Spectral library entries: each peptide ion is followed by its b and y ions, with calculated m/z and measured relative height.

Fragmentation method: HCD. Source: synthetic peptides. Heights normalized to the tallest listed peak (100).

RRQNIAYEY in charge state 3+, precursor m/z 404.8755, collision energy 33
157.108 1 b2++
182.081 100 y1+
221.138 1 b3++
278.159 21 b4++
334.701 20 b5++
370.220 82 b6++
451.751 44 b7++
516.273 28 b8++
555.311 2 b4+
668.395 3 b5+
739.432 10 b6+
902.495 2 b7+

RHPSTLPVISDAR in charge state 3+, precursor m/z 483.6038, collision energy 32
175.119 6 y1+
239.630 7 b4++
246.156 59 y2+
281.153 27 y5++
290.154 10 b5++
294.167 16 b2+
346.696 10 b6++
361.183 5 y3+
379.214 28 y7++
395.222 11 b7++
444.756 2 b8++
448.215 26 y4+
478.252 3 b4+
561.299 100 y5+
579.300 44 b5+
660.367 31 y6+
692.384 59 b6+
757.420 90 y7+
870.504 2 y8+
888.505 8 b8+
971.552 1 y9+

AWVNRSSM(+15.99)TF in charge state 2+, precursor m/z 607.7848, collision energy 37
166.086 43 y1+
258.124 100 b2+
267.134 26 y2+
357.192 3 b3+
414.169 1 y3+
627.336 16 b5+
714.368 8 b6+
744.334 4 y6+
801.400 18 b7+
858.377 29 y7+
948.436 13 b8+
957.446 55 y8+
1049.483 1 b9+
1143.525 1 y9+

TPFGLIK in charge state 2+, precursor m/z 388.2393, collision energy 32
147.113 48 y1+
199.108 16 b2+
260.197 29 y2+
337.715 100 y6++
346.176 3 b3+
373.281 6 y3+
403.198 7 b4+
430.302 47 y4+
516.282 4 b5+
577.371 81 y5+
674.424 29 y6+

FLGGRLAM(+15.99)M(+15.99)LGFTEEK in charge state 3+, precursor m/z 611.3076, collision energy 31
147.113 38 y1+
261.160 22 b2+
266.156 2 b5++
276.155 18 y2+
318.181 3 b3+
405.198 4 y3+
431.734 5 b8++
505.252 5 b9++
506.246 11 y4+
531.304 5 b5+
590.304 6 b11++
653.314 5 y5+
710.336 27 y6+
715.425 3 b7+
757.871 2 y13++
786.381 100 y14++
823.420 6 y7+
842.923 20 y15++
970.455 2 y8+
1009.496 3 b9+

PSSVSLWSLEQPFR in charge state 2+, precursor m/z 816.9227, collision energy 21
371.193 29 b4+
419.240 71 y3+
458.225 14 b5+
547.299 43 y4+
571.309 29 b6+
676.341 43 y5+
757.388 43 b7+
789.425 29 y6+
876.457 100 y7+
1062.537 100 y8+
1086.547 29 b10+
1175.621 29 y9+
1214.605 29 b11+
1262.653 57 y10+

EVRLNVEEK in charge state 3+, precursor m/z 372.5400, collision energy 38
147.113 100 y1+
229.118 12 b2+
276.155 42 y2+
385.219 21 b3+
405.198 17 y3+
504.266 12 y4+
612.346 21 b5+
711.415 8 b6+

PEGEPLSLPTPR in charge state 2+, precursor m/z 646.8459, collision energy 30
227.103 28 b2+
272.172 3 y2+
284.124 13 b3+
413.167 47 b4+
440.766 7 y8++
470.272 16 y4+
510.219 2 b5+
583.356 6 y5+
623.304 3 b6+
670.388 12 y6+
710.336 2 b7+
783.472 5 y7+
823.420 3 b8+
880.525 100 y8+
1009.568 4 y9+
1066.589 34 y10+
1195.632 10 y11+

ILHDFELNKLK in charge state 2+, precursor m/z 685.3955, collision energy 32
147.113 11 y1+
227.175 3 b2+
260.197 12 y2+
364.234 20 b3+
388.292 4 y3+
479.261 8 b4+
502.335 5 y4+
555.801 2 b9++
572.311 100 y9++
612.343 3 b10++
615.419 6 y5+
626.330 4 b5+
628.854 19 y10++
744.461 5 y6+
755.372 10 b6+
868.456 7 b7+
891.530 18 y7+
982.499 6 b8+
1006.557 33 y8+
1110.594 4 b9+
1143.616 16 y9+

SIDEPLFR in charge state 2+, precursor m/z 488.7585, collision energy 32
175.119 6 y1+
201.123 17 b2+
266.666 4 y4++
316.150 9 b3+
322.187 3 y2+
435.271 2 y3+
532.324 55 y4+
661.367 29 y5+
776.394 100 y6+